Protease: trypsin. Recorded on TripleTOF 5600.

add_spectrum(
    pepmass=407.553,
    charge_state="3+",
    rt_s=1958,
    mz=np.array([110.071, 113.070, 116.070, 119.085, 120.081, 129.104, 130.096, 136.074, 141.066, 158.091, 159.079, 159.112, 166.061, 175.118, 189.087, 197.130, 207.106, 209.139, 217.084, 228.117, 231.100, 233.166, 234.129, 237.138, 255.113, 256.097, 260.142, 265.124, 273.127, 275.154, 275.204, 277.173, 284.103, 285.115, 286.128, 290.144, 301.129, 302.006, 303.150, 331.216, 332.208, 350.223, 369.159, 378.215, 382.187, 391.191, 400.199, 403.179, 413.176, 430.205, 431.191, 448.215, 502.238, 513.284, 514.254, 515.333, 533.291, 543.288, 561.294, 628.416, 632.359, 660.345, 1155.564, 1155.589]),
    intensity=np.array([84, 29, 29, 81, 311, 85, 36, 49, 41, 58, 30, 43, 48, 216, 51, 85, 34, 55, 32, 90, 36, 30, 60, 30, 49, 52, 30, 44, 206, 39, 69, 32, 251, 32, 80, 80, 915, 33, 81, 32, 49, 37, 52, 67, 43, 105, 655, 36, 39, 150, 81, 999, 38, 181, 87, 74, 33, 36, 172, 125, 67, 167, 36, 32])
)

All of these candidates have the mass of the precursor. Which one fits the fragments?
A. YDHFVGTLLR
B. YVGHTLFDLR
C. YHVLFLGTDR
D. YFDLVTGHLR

Best fit: C

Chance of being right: 99%
Explained peaks: 448.215 [y4]; 301.129 [b2]; 400.199 [b3]; 120.081 [Imm-F]; 175.118 [y1]; 513.284 [b4]; 561.294 [y5]; 660.345 [b5]; 430.205 [y4-H2O]; 391.191 [y3]; 110.071 [Imm-H]; 431.191 [y4-NH3]; 290.144 [y2]; 378.215 [b6-H2O^2]; 158.091 [y1-NH3]; 136.074 [Imm-Y]; 382.187 [b3-H2O]; 543.288 [y5-H2O]